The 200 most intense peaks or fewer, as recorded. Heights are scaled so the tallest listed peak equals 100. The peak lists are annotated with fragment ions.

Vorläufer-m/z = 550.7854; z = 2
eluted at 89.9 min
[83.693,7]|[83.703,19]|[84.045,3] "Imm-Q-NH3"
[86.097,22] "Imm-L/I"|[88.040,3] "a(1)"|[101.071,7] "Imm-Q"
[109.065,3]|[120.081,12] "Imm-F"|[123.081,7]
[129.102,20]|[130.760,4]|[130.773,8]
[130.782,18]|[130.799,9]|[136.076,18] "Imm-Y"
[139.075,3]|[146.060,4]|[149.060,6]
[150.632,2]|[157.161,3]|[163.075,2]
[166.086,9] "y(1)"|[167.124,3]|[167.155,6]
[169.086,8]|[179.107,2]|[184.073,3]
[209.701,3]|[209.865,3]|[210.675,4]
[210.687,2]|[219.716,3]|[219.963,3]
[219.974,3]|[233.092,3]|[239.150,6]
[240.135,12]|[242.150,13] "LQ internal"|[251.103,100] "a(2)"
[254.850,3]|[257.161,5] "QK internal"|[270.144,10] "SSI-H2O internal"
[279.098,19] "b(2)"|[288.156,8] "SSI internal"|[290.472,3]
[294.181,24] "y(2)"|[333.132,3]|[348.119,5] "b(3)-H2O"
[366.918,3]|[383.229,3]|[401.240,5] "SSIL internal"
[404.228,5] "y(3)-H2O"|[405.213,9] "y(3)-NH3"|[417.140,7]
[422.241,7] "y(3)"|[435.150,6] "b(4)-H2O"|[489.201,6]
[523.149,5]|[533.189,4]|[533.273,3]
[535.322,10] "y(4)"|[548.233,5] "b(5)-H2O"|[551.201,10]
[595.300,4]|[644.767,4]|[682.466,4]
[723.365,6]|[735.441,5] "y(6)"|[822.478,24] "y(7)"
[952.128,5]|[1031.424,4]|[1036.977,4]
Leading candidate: DYSSILQKF
Confidence in the match: 99%
Elemental formula: C51H77N11O16 | Backbone bonds with an ion: 6 of 8 | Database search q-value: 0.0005 | Source protein: Formin-binding protein 1 (FNBP1, Q96RU3) | Location: 189-197 | Species: Homo sapiens

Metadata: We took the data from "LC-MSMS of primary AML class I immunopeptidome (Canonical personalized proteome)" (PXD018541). This one is from Homo sapiens. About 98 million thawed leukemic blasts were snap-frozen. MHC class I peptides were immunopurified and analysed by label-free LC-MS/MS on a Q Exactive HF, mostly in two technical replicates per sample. Sample details: material: leukemic blasts; clinical group: acute myeloid leukemia; extract: MHC class I peptides. Was there a digestion step? No, the peptides were measured without protease treatment. The peptides were measured on Q Exactive HF.